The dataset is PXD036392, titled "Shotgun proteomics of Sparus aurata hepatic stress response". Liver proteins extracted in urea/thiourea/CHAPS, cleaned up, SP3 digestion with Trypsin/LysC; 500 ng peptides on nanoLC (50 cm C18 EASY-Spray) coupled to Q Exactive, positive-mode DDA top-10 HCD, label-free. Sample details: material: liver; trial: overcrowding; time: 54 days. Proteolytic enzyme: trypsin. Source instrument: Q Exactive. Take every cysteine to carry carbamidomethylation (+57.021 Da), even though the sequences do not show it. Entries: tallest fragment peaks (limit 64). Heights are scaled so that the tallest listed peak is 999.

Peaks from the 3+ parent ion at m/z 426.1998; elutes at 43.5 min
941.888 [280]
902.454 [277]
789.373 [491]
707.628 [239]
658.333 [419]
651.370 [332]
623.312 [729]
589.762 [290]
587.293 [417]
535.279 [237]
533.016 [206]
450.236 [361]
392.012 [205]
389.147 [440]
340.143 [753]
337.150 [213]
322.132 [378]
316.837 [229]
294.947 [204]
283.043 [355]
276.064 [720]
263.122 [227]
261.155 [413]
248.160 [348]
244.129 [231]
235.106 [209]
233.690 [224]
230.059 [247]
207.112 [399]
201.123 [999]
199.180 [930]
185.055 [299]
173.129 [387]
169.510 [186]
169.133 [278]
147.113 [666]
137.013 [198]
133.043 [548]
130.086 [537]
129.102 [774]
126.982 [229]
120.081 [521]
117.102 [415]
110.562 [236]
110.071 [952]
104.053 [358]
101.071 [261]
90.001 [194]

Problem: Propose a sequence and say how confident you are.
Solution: {"VCDLMAHMATK": "confident"}

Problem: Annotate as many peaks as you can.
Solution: 110.071 = immonium H | 129.102 = y1-H2O | 340.143 = internal MAH | 147.113 = y1 | 133.043 = immonium C(cam) | 130.086 = y1-NH3 | 789.373 = y7 | 389.147 = internal CDL | 658.333 = y6 | 587.293 = y5 | 450.236 = y4 | 104.053 = immonium M | 248.160 = y2 | 902.454 = y8

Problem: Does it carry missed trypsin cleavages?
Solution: No missed sites.